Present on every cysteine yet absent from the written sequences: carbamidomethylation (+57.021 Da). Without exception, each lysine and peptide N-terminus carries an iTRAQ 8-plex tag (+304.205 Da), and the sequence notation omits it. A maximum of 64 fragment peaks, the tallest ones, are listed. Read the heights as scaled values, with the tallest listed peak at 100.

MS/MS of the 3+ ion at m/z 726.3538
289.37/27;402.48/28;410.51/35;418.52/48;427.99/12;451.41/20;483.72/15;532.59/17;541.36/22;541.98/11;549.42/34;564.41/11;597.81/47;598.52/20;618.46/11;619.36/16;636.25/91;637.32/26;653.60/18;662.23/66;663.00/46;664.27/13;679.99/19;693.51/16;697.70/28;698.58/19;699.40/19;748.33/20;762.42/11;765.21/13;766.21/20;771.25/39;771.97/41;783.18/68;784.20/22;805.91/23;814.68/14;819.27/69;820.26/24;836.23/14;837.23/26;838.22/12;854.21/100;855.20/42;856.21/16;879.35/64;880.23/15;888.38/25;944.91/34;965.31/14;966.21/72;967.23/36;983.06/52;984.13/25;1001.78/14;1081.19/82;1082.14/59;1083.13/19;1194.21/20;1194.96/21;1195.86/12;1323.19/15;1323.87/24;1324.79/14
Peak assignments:
* 549.42 = y(4)
* 636.25 = y(5) +S
* 783.18 = y(6) +M(ox)
* 854.21 = y(7) +A
* 983.06 = y(8) +E
* 679.99 = y(11)^2 +FDL
* 748.33 = b(4)
* 819.27 = b(5) +A
* 966.21 = b(6) +F
* 1081.19 = b(7) +D
* 597.81 = b(8)^2 +L
* 662.23 = b(9)^2 +E
* 697.70 = b(10)^2 +A
* 771.25 = b(11)^2 +M(ox)
* 814.68 = b(12)^2 +S
* 888.38 = b(13)^2 +M(ox)
* 944.91 = b(14)^2 +L
* 1001.78 = b(15)^2 +N
* 765.21 = y(6)-18
* 766.21 = y(6)-17
* 836.23 = y(7)-18
* 762.42 = b(11)-18^2
* 805.91 = b(12)-18^2
* 879.35 = b(13)-18^2
* 837.23 = y(7)-17 or y(14)^2
* 637.32 = y(5) M+1
* 784.20 = y(6) M+1
* 820.26 = b(5) M+1
* 855.20 = y(7) M+1
* 967.23 = b(6) M+1
* 984.13 = y(8) M+1
* 1082.14 = b(7) M+1
Candidate: LSENAFDLEAM(ox)SM(ox)LNR
Posterior probability: 99%
Alternative assignments: -
PTMs: oxidation on M11 and oxidation on M13
Calculated mass: 2176.0447 Da
Explained intensity: 66%
Bonds covered: 12 of 15
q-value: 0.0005
Protein: Protein SON (Son, F1MAQ7)
Position in protein: 2257-2272
Precursor neutral mass: 2176.040 Da

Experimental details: Derived from Rattus rattus. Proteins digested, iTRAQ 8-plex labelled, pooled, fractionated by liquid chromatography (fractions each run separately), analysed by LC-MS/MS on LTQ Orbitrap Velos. The peptides result from digestion with trypsin. Tandem mass spectra were obtained on LTQ Orbitrap Velos by means of CID fragmentation. Fragments were measured at unit resolution, so match them within 0.5 m/z.